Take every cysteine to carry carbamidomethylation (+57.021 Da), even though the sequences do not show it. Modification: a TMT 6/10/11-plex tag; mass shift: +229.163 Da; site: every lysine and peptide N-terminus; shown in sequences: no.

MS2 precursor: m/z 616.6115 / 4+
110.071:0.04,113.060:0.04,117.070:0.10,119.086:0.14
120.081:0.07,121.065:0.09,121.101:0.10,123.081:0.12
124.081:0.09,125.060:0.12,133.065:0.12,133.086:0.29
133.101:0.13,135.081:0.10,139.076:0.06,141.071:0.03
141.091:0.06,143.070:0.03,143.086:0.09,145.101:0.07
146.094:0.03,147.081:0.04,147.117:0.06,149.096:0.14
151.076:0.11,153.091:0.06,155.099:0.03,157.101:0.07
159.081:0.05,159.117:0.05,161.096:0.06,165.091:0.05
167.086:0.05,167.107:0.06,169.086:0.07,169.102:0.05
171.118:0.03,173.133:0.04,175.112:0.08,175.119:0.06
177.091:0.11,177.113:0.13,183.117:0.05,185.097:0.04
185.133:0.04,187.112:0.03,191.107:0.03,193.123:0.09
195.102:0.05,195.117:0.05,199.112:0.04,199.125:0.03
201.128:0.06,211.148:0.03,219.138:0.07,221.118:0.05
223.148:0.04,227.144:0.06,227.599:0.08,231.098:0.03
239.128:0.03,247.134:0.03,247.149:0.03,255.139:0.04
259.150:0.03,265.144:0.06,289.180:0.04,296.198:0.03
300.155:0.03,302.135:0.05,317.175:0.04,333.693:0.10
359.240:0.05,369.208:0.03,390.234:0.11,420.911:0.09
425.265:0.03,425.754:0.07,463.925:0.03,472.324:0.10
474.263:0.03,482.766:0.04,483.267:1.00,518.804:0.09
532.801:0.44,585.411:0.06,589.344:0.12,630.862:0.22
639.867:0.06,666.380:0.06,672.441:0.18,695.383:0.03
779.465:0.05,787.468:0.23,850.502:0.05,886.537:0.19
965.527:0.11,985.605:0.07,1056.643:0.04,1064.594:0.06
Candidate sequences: {"VHAELADVLTEAVVDSILAIR": "99%"}
Modifications: only the fixed ones
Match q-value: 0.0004
Protein's organism: Mus musculus
Order not fixed by the main ion series: V1-E4, A19-I20
Labelled peaks: imm. H at 110.071 | y1 at 175.119 | int(TE) at 231.098 | int(LAD) at 300.155 | int(TEA) at 302.135 | b4++ at 333.693 | y3 at 359.240 | b5++ at 390.234 | b6++ at 425.754 | y4 at 472.324 | b7-H2O++ at 474.263 | b7++ at 483.267 | b8++ at 532.801 | y5 at 585.411 | b9++ at 589.344 | b10-H2O++ at 630.862 | b10++ at 639.867 | b4 at 666.380 | y6 at 672.441 | b11-H2O++ at 695.383 | b5 at 779.465 | y7 at 787.468 | b6 at 850.502 | y8 at 886.537 | b7 at 965.527 | y9 at 985.605 | y10 at 1056.643 | b8 at 1064.594

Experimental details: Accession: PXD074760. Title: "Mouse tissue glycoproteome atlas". The sample was prepared from Mus musculus. Experimental condition: strain: C57BL/6N; material: small intestine; extract: glycopeptide enriched (ZIC-HILIC); sex: 5 male and 5 female mice plus pooled reference in one TMT set. Protease: trypsin. Mass spectrometer Orbitrap Exploris 240, fragmentation HCD.